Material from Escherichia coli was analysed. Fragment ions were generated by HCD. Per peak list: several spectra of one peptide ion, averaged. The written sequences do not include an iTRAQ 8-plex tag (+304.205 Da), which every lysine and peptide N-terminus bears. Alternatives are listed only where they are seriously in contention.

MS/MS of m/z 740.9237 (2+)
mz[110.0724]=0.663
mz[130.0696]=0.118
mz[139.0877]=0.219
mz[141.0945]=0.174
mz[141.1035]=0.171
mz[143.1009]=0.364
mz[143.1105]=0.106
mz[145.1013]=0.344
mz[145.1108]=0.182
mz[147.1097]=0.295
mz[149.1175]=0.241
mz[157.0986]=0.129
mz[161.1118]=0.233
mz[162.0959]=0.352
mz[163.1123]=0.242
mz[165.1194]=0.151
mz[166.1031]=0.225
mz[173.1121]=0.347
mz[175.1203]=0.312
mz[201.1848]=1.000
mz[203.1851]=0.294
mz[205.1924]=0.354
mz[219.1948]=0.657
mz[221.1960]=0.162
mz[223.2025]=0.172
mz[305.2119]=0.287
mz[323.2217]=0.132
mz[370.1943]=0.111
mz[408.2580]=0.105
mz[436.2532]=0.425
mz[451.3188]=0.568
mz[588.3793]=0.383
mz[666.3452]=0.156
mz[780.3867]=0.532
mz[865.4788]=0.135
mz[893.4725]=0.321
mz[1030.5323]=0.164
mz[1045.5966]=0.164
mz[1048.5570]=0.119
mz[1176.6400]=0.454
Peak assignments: 451.32 (y1), 588.38 (y2), 408.26 (y4²⁺), 1045.60 (y6), 436.25 (b1), 666.35 (b3), 780.39 (b4), 893.47 (b5), 1030.53 (b6), 865.48 (a5), 110.07 (immonium H), 305.21 (tag ion)
Rank 1: MTENIHK (0.99)
PTMs: only the fixed ones; Formula: C50[13C]14H109N17[15N]2O18S; Monoisotopic mass: 1479.8329 Da; Matched intensity: 34%; Protein: GMP synthase [glutamine-hydrolyzing] (guaA, P04079); Residues: 1-7; Protein's organism: Escherichia coli